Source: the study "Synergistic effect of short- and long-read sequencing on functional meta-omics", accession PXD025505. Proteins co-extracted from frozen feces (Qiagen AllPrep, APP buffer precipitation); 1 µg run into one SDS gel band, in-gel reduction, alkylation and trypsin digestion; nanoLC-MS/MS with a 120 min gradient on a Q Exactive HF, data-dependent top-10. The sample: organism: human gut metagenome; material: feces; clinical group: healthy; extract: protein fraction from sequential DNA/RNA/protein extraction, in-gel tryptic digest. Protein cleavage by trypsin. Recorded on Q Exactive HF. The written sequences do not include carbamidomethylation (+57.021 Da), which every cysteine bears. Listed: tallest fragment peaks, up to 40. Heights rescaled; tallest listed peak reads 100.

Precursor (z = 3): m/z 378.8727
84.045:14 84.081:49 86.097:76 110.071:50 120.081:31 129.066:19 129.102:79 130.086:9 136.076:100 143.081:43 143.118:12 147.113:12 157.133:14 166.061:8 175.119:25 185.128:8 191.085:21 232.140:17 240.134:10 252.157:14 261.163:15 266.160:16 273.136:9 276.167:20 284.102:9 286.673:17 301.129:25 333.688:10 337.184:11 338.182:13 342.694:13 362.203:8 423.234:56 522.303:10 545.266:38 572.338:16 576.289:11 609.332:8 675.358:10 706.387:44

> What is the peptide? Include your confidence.
YHKPSVFTR
Estimated probability: 99%

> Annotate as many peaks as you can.
84.081  Imm-K-NH3
110.071  Imm-H
120.081  Imm-F
136.076  Imm-Y
175.119  y1
273.136  a2
276.167  y2
301.129  b2
423.234  y3
522.303  y4
609.332  y5
706.387  y6

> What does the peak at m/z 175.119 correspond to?
m/z 175.119 = y1; the last residue (R), charge 1+.

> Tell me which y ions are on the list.
y1, y2, y3, y4, y5 and y6.